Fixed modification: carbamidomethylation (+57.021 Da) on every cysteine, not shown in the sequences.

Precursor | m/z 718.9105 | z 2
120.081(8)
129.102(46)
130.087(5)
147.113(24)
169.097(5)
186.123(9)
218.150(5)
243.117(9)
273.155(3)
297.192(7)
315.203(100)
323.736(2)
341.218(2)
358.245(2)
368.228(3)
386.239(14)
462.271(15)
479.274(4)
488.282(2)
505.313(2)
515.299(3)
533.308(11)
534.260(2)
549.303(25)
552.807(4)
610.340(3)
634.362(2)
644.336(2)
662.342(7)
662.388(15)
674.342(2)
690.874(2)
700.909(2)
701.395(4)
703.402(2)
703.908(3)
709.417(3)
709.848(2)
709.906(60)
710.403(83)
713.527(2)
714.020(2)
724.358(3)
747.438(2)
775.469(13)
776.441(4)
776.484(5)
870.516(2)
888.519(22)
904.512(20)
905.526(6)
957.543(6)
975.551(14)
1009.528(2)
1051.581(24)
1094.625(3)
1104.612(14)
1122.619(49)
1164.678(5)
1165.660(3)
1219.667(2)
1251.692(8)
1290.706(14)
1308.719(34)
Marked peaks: 147.113 (y(1)); 218.150 (y(2)); 315.203 (y(3)); 462.271 (y(4)); 549.303 (y(5)); 662.388 (y(6)); 775.469 (y(7)); 904.512 (y(8)); 1051.581 (y(9)); 1251.692 (y(11)); 1308.719 (y(12)); 186.123 (b(2)); 273.155 (b(3)); 386.239 (b(4)); 533.308 (b(5)); 888.519 (b(8)); 975.551 (b(9)); 488.282 (b(9)^2+); 1122.619 (b(10)); 1219.667 (b(11)); 610.340 (b(11)^2+); 1290.706 (b(12)); 129.102 (y(1)-18); 130.087 (y(1)-17); 297.192 (y(3)-18); 169.097 (b(2)-17); 368.228 (b(4)-18); 515.299 (b(5)-18); 644.336 (b(6)-18); 870.516 (b(8)-18); 957.543 (b(9)-18); 479.274 (b(9)-18^2+); 1104.612 (b(10)-18); 552.807 (b(10)-18^2+); 358.245 (a(4)); 505.313 (a(5)); 1094.625 (a(10)); 709.906 (p-18^2+); 710.403 (p-17^2+); 120.081 (imm. F)
Suggested sequence: KGSLFEIISFPAK
Estimated confidence: 99%
Other contenders: none in contention
Modifications: none
Chemical formula: C69H109N15O18
Calculated mass: 1435.8075 Da
Mass error: -0.7 ppm
Share of listed intensity explained: 90%
Bonds covered: 12 of 12
Observed mass: 1435.806 Da

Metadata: Conditions of this sample: run type: standard. Note that fragmentation was by HCD. Material: synthetic peptides.